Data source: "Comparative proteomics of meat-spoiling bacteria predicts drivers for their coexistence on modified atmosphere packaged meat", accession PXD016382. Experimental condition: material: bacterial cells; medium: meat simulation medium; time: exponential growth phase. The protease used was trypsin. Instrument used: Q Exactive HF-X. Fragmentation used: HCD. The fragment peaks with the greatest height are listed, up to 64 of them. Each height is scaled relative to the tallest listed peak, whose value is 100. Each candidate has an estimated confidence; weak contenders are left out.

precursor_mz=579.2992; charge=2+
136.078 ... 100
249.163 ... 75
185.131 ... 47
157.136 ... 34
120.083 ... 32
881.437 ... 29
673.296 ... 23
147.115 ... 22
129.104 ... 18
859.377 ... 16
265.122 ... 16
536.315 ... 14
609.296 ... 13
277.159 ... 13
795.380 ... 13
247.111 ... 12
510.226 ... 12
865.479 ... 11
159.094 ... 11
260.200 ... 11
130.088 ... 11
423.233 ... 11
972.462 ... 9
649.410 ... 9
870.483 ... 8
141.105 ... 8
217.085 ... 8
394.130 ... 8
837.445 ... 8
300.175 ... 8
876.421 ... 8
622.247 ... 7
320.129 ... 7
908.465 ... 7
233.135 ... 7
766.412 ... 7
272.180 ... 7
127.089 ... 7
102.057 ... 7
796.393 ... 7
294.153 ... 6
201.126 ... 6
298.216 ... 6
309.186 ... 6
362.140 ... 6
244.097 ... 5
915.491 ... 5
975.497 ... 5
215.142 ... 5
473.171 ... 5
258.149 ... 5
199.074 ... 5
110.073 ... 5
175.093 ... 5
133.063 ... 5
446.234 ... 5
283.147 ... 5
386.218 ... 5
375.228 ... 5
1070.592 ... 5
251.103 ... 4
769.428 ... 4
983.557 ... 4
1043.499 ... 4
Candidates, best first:
#1 YIDYDLDIK (fairly confident, 90%)
Elemental formula: C54H80N10O18; Mass error: +16.1 ppm; Matched intensity: 37%; Bonds covered: 5 of 8; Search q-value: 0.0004
Marked peaks: 147.12 (y_1), 260.20 (y_2), 375.23 (y_3), 766.41 (y_6), 881.44 (y_7), 277.16 (b_2), 129.10 (y_1-H2O), 130.09 (y_1-NH3), 249.16 (a_2), 394.13 (int DYD), 136.08 (immonium Y)
Probable second peptide in the scan: LALWYSEM(+15.99)K, 2+, precursor 578.79. Ions: 185.13 (b_2), 294.15 (y_2), 298.22 (b_3), 510.23 (y_4), 673.30 (y_5), 859.38 (y_6), 972.46 (y_7), 1043.50 (y_8)